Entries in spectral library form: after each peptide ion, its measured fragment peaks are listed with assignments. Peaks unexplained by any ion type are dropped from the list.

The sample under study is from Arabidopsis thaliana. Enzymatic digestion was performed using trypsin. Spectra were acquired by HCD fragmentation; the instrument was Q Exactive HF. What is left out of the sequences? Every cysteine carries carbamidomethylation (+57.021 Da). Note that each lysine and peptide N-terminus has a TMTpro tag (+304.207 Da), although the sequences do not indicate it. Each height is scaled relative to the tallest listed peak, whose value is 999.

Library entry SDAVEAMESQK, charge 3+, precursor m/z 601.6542
101.071   66 <imm Q>
102.055   443 <imm E>
104.053   253 <imm M>
175.090   62 <int AM-CO>
201.087   53 <int EA>
203.085   56 <int AM>
229.118   55 <int VE>
261.090   75 <int ME>
305.214   196 <intact tag>
451.319   999 <y1>
507.273   171 <b2>
561.367   42 <y2-H2O>
562.352   106 <y2-NH3>
578.310   654 <b3>
579.377   138 <y2>
649.383   94 <y3-NH3>
666.410   259 <y3>
677.378   599 <b4>
777.443   56 <y4-H2O>
778.426   41 <y4-NH3>
795.453   105 <y4>
806.420   451 <b5>
877.457   381 <b6>
Confidence: confident, 99%

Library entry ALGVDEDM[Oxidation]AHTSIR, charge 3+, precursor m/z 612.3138
102.056   227 <imm E>
110.072   544 <imm H>
157.097   58 <int GV>
158.093   84 <y1-NH3>
175.119   547 <y1>
209.103   63 <int AH>
217.082   77 <int DE-CO>
245.077   194 <int DE>
272.124   67 <int GVD>
288.203   92 <y2>
298.169   144 <y5-H2O++>
305.214   152 <intact tag>
307.174   207 <y5++>
342.693   50 <y6++>
348.257   102 <a1>
360.104   117 <int DED>
375.234   254 <y3>
376.252   514 <b1>
476.283   632 <y4>
489.336   354 <b2>
546.357   999 <b3>
590.982   53 <p-CH4SO+++>
595.335   113 <y5-H2O>
617.430   122 <a4>
645.426   355 <b4>
684.379   353 <y6>
760.453   427 <b5>
767.416   303 <y7-CH4SO>
882.443   195 <y8-CH4SO>
889.495   71 <b6>
1004.522   201 <b7>
1011.486   126 <y9-CH4SO>
Confidence: confident, 99%

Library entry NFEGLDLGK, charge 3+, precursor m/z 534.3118
102.055   281 <imm E>
120.081   528 <imm F>
143.118   148 <int GL-CO>
171.113   149 <int GL>
201.123   242 <int LD-CO>
229.118   64 <int LD>
286.139   75 <int GLD>
305.214   301 <intact tag>
419.257   391 <b1>
451.319   574 <y1>
508.341   999 <y2>
538.326   84 <a2>
566.325   359 <b2>
621.425   151 <y3>
667.374   58 <a3>
695.367   267 <b3>
734.379   69 <b4-H2O>
736.450   101 <y4>
752.388   582 <b4>
980.498   234 <b6>
Confidence: confident, 99%

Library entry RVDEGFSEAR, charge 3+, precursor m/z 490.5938
102.055   443 <imm E>
112.087   244 <imm R-NH3>
120.081   522 <imm F>
158.093   420 <y1-NH3>
175.119   958 <y1>
229.130   165 <y2-NH3>
246.156   999 <y2>
305.214   480 <intact tag>
338.209   352 <b3++>
462.231   210 <y4>
539.287   86 <b7-H2O++>
548.293   144 <b7++>
609.299   98 <y5>
612.813   144 <b8++>
648.316   94 <y6-H2O>
658.387   128 <b3-NH3>
666.320   343 <y6>
777.350   85 <y7-H2O>
795.363   393 <y7>
Confidence: confident, 99%

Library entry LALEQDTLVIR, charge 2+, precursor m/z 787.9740
101.071   42 <imm Q>
102.055   44 <imm E>
112.087   37 <imm R-NH3>
158.092   67 <y1-NH3>
175.119   520 <y1>
185.165   46 <int LV-CO>
213.159   56 <int LV>
215.139   54 <int TL>
244.093   52 <int QD>
258.108   30 <int EQ>
271.176   114 <y2-NH3>
288.202   94 <y2>
305.214   204 <intact tag>
314.206   48 <int TLV>
327.130   44 <int QDT-H2O>
345.140   28 <int QDT>
355.124   36 <int EQD-H2O>
370.244   53 <y3-NH3>
373.134   29 <int EQD>
387.270   67 <y3>
390.303   191 <a1>
418.298   355 <b1>
489.335   264 <b2>
500.355   92 <y4>
601.402   999 <y5>
699.403   40 <y6-NH3>
716.430   66 <y6>
731.461   216 <b4>
844.487   213 <y7>
859.518   50 <b5>
973.530   97 <y8>
974.543   175 <b6>
1057.582   60 <b7-H2O>
1075.593   74 <b7>
1086.613   99 <y9>
1157.650   252 <y10>
1188.678   41 <b8>
Confidence: confident, 99%

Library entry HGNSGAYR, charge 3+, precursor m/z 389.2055
110.072   238 <imm H>
112.087   222 <imm R-NH3>
136.076   70 <imm Y>
157.108   52 <y1-H2O>
158.092   463 <y1-NH3>
175.119   999 <y1>
221.640   152 <b1++>
305.214   93 <intact tag>
321.156   39 <y2-NH3>
442.273   33 <b1>
466.238   62 <y4>
553.273   61 <y5>
707.310   39 <y7-NH3>
724.337   53 <y7>
Confidence: probable, 95%